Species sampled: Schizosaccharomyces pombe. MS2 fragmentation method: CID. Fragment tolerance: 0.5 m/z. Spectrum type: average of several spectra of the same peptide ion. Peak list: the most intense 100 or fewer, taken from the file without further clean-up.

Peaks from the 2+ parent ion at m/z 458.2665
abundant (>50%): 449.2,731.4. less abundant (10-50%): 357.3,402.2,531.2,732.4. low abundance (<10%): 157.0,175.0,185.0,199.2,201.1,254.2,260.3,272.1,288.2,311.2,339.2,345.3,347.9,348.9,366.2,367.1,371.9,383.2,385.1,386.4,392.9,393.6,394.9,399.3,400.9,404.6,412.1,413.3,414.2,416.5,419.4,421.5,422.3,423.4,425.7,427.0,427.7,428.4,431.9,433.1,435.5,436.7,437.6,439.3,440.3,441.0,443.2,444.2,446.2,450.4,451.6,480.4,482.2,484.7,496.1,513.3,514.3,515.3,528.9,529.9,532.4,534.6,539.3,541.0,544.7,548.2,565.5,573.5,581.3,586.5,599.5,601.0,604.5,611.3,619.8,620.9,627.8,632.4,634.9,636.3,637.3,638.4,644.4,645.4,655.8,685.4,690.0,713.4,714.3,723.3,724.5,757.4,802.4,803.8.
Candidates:
1. LASLENLR 99%
Mods: none | Chemical formula: C39H70N12O13 | Monoisotopic mass: 914.5185 Da | Intensity explained: 59% | Cleavages seen: 7 of 7
Interpreted peaks: y1+ 175.0, b2+ 185.0, b3-H2O+ 254.2, b3+ 272.1, y2+ 288.2, y6-H2O++ or a4+ 357.3, y3+ 402.2, p-H2O++ 449.2, y4-H2O+ 513.3, y4+ 531.2, y5+ 644.4, y5+ iso1 645.4, y6+ 731.4, y6+ iso1 732.4, y7+ 802.4